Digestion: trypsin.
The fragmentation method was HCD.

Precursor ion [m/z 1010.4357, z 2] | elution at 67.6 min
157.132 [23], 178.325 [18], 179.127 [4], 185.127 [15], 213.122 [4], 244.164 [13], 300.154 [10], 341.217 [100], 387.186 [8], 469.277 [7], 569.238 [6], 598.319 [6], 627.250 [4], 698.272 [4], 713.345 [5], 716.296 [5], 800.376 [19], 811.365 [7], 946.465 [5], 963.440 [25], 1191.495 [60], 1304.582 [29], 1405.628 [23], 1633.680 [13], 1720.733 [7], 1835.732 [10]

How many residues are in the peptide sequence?
Residues: 17.

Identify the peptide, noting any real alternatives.
ALDSC(nem)TLC(nem)YSDEGAPPK (prob. 99%)

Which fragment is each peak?
mz,ion
157.132,a2
185.127,b2
244.164,y2
300.154,b3
341.217,y3
387.186,b4
469.277,y5
598.319,y6
698.272,b6-18
713.345,y7
716.296,b6
800.376,y8
811.365,b7-18
963.440,y9
1191.495,y10
1304.582,y11
1405.628,y12
1633.680,y13
1720.733,y14
1835.732,y15